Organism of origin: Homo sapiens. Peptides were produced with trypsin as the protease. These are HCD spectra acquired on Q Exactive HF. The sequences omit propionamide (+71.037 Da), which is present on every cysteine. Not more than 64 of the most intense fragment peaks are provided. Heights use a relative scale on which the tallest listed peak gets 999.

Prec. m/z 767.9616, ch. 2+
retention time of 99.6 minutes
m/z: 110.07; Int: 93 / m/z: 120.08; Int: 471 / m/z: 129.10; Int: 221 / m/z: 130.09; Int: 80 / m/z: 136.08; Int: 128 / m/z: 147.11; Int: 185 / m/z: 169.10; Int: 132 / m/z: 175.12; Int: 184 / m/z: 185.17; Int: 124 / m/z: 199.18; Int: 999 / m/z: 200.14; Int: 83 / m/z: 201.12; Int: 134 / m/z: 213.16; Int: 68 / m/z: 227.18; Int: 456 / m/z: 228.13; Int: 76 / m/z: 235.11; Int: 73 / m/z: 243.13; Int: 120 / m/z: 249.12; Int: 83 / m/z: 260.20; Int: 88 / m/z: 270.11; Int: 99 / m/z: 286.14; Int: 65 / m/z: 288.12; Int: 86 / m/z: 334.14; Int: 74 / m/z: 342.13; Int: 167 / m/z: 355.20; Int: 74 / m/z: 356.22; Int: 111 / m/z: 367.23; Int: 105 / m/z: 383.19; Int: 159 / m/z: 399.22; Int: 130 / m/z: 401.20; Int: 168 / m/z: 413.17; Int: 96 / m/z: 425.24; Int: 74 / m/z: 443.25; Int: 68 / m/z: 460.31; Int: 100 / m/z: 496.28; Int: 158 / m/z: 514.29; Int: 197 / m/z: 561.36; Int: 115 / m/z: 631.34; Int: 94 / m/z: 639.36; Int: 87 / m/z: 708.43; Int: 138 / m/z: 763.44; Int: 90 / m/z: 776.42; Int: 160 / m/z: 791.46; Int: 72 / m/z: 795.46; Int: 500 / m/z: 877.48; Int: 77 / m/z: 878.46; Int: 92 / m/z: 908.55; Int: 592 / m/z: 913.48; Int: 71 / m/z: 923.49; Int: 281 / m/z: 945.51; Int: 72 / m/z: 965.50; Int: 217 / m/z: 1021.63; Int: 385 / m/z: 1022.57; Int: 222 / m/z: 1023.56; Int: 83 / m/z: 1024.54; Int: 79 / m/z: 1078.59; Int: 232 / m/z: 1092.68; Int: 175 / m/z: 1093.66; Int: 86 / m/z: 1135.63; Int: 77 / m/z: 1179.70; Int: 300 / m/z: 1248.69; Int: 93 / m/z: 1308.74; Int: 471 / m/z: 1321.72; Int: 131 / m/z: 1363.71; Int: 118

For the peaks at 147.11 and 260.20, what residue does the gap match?
A gap of 113.09 fits leucine or isoleucine (L/I), residue mass 113.08.

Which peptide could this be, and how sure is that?
IIESAILSFTSLIK
Estimated confidence: confident, 99%

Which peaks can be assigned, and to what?
imm F 120.08
y1-H2O 129.10
y1-NH3 130.09
y1 147.11
a2 199.18
internal LS 201.12
b2 227.18
internal SF 235.11
internal IE 243.13
internal FT 249.12
y2 260.20
internal ESA-H2O 270.11
internal ESA 288.12
b3 356.22
internal IESA 401.20
b4-H2O 425.24
b4 443.25
y4 460.31
b5-H2O 496.28
b5 514.29
y5 561.36
y6 708.43
y7 795.46
y8 908.55
y9 1021.63
y10 1092.68
y11 1179.70
y12 1308.74

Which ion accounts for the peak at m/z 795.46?
The ion observed at m/z 795.46 is y7. It represents the last 7 residues (SFTSLIK), charge 1+.

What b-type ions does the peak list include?
b2, b3, b4 and b5.